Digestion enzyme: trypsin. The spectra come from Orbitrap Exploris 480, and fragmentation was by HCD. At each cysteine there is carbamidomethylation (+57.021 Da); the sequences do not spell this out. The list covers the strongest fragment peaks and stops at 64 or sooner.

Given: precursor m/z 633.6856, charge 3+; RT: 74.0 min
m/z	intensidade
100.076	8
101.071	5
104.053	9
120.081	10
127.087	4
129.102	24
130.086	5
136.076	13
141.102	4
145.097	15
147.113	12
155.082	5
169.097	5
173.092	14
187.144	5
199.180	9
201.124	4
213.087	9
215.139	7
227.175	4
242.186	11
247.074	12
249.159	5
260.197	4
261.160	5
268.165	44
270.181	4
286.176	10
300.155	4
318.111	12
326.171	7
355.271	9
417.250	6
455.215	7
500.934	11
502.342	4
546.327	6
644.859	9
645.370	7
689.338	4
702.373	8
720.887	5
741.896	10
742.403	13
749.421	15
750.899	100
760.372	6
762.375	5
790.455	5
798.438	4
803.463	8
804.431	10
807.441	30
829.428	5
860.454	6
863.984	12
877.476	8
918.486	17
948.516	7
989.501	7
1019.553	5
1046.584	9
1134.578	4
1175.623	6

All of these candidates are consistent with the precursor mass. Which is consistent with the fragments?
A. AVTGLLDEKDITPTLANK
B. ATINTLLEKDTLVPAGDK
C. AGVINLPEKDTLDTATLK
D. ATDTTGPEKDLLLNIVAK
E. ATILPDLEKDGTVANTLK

Selected: E, ATILPDLEKDGTVANTLK.

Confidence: 99%
Peak assignments: {"129.10": "y1-H2O", "130.09": "y1-NH3", "145.10": "a2", "147.11": "y1", "155.08": "b2-H2O", "173.09": "b2", "187.14": "internal TI-CO", "199.18": "internal IL-CO", "201.12": "internal TV", "213.09": "internal PD", "215.14": "internal TI", "227.18": "internal IL", "242.19": "y2-H2O", "260.20": "y2", "268.17": "b3-H2O", "286.18": "b3", "326.17": "internal LPD", "455.22": "internal PDLE", "546.33": "y5", "644.86": "y12++", "702.37": "y13++", "741.90": "y14-H2O++", "742.40": "y14-H2O++ 13C", "750.90": "y14++", "798.44": "y15-H2O++", "803.46": "y8", "807.44": "y15++", "863.98": "y16++", "918.49": "y9", "1046.58": "y10", "1175.62": "y11"}
Another precursor seems to contribute: MDAAQGFIDAVK, charge 2, m/z 633.32; its peaks: b2 247.07, b3 318.11, y7 749.42, y8 877.48, y9 948.52, y10 1019.55, y11 1134.58